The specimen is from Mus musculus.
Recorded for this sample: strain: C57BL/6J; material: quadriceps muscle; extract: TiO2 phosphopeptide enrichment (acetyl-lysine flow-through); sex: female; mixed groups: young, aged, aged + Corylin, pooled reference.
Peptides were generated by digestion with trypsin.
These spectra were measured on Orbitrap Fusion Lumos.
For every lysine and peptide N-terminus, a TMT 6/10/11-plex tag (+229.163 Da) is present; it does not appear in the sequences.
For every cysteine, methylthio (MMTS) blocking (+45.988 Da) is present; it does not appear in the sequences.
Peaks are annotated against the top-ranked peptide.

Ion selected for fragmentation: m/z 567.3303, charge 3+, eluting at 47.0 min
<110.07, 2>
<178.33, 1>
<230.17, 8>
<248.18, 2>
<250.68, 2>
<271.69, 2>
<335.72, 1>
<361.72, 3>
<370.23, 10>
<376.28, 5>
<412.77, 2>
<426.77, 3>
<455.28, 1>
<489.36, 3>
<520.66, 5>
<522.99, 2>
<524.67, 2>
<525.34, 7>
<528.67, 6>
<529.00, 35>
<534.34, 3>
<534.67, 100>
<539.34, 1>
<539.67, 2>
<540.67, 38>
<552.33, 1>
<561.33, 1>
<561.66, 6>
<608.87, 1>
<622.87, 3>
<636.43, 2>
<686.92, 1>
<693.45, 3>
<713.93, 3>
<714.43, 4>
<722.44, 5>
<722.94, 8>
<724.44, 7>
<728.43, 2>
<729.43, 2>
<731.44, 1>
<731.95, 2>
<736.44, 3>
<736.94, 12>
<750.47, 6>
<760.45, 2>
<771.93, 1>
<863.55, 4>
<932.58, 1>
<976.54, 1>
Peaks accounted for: y(1) +K (376.28), y(2) +L (489.36), y(3) +F (636.43), y(4) +G (693.45), y(5) +G (750.47), y(6) +L (863.55), b(2)++ +RR (271.69), b(3)++ +Q (335.72), y(7)-H3PO4 (932.58), y(9)-H3PO4++ (608.87), b(4)-H3PO4++ (370.23), b(5)-H3PO4++ (426.77), b(6)-H3PO4++ (455.28), prec-H3PO4+++ (534.67), prec-H2O+++ (561.33), prec-NH3+++ (561.66), tag ion (230.17)
Call: RRQS[+79.9663]LGGFLK (near certain)
Elemental formula: C67[13C]8H129N20[15N]2O20P; Precursor error: -0.6 ppm; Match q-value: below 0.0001; Observed mass: 1698.969 Da; Order taken from the database: R1-R2